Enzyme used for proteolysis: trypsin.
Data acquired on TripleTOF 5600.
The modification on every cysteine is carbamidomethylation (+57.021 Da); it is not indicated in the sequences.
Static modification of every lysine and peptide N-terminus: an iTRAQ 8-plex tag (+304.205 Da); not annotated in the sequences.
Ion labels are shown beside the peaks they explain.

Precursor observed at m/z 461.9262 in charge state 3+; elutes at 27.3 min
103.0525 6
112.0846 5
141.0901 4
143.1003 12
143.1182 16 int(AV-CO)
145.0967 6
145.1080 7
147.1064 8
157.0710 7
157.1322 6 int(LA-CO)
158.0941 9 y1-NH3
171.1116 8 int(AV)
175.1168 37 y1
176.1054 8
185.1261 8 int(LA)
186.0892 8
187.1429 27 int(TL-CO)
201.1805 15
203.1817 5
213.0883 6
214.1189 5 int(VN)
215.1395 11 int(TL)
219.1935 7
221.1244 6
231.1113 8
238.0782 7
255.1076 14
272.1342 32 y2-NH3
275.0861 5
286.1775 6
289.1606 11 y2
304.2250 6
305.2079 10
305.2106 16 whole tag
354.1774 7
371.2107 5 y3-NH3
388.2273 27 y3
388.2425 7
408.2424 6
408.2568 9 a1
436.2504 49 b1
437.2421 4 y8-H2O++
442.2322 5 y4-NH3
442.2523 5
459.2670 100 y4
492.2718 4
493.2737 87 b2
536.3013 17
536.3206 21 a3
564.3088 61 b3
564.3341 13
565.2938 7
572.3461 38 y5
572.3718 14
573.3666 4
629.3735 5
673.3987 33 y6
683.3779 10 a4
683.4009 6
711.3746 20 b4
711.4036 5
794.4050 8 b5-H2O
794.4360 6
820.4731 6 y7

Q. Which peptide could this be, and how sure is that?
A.
1. MGAFTLAVNR (almost certain)

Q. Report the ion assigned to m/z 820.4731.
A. m/z 820.4731, ion y7, the last 7 residues (FTLAVNR), charge 1+.

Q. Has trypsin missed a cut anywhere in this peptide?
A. None were missed.

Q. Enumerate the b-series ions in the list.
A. b1, b2, b3 and b4.